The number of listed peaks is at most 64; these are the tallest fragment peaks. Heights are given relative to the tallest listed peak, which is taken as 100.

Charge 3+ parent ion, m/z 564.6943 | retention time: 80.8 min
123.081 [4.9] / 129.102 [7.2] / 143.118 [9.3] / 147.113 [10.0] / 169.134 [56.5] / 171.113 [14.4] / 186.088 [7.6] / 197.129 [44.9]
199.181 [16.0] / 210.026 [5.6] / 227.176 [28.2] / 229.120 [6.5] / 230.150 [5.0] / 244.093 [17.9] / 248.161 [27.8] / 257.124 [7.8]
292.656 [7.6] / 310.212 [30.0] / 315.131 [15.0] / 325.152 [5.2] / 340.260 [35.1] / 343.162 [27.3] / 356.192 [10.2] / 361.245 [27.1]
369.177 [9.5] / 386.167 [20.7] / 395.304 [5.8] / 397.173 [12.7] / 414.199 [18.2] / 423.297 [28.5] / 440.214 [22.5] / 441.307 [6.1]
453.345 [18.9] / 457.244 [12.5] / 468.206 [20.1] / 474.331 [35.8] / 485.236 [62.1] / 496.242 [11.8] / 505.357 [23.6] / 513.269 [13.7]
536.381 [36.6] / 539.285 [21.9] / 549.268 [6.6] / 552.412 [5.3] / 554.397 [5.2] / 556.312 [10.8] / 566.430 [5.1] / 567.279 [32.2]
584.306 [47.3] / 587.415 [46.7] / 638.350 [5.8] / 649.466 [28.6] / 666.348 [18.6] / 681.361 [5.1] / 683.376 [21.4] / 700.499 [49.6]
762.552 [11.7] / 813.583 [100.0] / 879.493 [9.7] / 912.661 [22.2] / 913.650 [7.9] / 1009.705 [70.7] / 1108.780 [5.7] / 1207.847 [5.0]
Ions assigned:
ion	m/z
y1	147.113
y2	248.161
y3	361.245
y4	474.331
y5	587.415
y6	700.499
y7	813.583
y8	912.661
y9	1009.705
y9^2	505.357
y10	1108.780
y11	1207.847
b2	171.113
b4	356.192
b5	485.236
b6	584.306
b7	683.376
b9	879.493
y1-H2O	129.102
y2-H2O	230.150
b5-NH3	468.206
b6-NH3	567.279
b7-NH3	666.348
a2	143.118
a5	457.244
a6	556.312
int(VP-CO)	169.134
int(AN)	186.088
int(VP)	197.129
int(LL-CO)	199.181
int(LL)	227.176
int(EV)	229.120
int(NE)	244.093
int(AAN)	257.124
int(PVL)	310.212
int(ANE)	315.131
int(NEV-H2O)	325.152
int(LLL)	340.260
int(NEV)	343.162
int(AANE)	386.167
int(ANEV)	414.199
int(PVLL)	423.297
int(LLLT)	441.307
int(LLLL)	453.345
int(PVLLL)	536.381
int(PVLLLL)	649.466
Peptide call: VAANEVVPVLLLLLTK
Confidence: firm, 99%
Not ruled out: none found
Formula: C80H142N18O21; Theoretical neutral mass: 1691.0597 Da; Cleavages seen: 13 of 15; From protein: Importin-95 (FUG_LOCUS392023, A0A2H3G6L4); Taxon: Gibberella zeae; Precursor neutral mass: 1691.061 Da; Order taken from the database: V1-A2, A3-N4

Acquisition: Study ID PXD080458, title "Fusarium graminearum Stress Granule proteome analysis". Source species: Fusarium graminearum. Stress granule-enriched fraction separated by SDS-PAGE; bands excised and trypsin digested; EASY-nLC-1000 with PepMap C18, 90 min gradient; Q Exactive, positive mode, data-dependent top-10 HCD. The sample: extract: stress granule-enriched fraction. The proteins had been digested by trypsin. Mass spectrometer used: Q Exactive.